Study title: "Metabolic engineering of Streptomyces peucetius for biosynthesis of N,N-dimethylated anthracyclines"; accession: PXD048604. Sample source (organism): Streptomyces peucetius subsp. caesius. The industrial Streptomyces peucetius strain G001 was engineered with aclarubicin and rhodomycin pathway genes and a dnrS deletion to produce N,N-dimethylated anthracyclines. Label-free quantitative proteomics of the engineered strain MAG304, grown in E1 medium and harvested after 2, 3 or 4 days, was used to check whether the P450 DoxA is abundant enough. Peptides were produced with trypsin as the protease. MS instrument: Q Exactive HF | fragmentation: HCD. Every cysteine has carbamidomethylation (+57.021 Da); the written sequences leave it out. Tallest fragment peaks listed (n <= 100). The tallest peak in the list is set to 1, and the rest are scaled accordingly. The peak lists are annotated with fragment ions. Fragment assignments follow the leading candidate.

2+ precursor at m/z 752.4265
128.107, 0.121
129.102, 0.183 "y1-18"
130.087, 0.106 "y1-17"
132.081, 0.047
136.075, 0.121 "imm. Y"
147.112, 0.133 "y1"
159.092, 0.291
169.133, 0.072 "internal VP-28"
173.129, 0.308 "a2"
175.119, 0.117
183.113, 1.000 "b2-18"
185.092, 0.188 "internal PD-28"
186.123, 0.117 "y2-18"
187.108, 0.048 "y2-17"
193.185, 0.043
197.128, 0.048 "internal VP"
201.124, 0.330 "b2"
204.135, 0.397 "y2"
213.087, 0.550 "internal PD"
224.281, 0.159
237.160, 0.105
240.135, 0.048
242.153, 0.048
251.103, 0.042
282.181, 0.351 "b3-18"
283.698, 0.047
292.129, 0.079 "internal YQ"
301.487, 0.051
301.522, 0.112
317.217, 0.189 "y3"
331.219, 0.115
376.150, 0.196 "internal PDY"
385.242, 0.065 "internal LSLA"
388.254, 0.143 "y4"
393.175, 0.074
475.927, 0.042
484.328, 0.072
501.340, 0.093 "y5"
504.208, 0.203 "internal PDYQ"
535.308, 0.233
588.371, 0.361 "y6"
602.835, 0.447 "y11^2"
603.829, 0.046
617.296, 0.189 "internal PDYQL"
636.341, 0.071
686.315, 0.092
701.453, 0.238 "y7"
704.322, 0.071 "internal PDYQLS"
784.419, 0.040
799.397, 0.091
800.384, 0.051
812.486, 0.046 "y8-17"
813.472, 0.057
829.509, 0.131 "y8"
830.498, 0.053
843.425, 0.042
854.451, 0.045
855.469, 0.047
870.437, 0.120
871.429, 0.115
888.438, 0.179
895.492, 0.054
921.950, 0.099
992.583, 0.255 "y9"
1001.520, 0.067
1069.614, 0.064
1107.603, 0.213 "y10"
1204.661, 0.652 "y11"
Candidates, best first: {"VTVPDYQLSLAIGK": "99%"}
Chemical formula: C69H114N16O21
Calculated mass: 1502.8344 Da
Precursor error: +2.7 ppm
Intensity explained: 71%
Organism: Streptomyces peucetius
Measured neutral mass: 1502.838 Da
Order taken from the database: V1-T2